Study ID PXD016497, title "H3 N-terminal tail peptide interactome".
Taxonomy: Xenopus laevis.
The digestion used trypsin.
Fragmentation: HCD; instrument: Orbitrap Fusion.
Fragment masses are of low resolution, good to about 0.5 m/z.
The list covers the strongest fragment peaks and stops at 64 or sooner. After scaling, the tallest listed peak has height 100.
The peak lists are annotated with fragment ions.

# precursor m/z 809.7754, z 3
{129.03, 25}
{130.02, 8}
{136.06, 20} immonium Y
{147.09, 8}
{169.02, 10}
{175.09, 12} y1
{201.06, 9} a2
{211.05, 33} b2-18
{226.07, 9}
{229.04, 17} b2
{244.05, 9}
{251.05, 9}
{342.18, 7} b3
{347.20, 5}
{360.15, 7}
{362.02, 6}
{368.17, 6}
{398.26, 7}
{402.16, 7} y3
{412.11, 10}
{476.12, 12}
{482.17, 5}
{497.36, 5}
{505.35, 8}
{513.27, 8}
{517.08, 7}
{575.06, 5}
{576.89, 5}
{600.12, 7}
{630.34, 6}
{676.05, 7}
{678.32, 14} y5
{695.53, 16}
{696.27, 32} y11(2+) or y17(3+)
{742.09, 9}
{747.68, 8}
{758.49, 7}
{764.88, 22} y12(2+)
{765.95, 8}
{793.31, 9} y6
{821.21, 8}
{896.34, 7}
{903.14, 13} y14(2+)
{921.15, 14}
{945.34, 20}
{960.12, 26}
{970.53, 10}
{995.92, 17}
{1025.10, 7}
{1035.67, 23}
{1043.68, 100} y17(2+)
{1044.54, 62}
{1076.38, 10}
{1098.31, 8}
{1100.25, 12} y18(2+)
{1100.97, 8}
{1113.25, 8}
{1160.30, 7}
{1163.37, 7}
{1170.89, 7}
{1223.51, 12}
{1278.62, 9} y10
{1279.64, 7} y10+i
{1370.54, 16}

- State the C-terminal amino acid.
  Arginine (R).

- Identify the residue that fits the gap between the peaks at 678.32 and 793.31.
  Gap 114.99: aspartate (D), residue mass 115.03.

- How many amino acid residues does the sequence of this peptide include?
  It contains 20 residues.

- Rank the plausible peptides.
  (+42.01)-SVLPALFEHIDKNQDLYVKR
Match probability: 99%

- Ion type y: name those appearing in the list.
  y1, y3, y5, y6, y10, y12, y14, y17 and y18.

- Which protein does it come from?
  Cytosolic non-specific dipeptidase (cndp2.S, Q7T0R7), residues 2 to 21 (other genes whose proteins hold it: 1).

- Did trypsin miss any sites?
  Uncut after K12 and K19; total 2.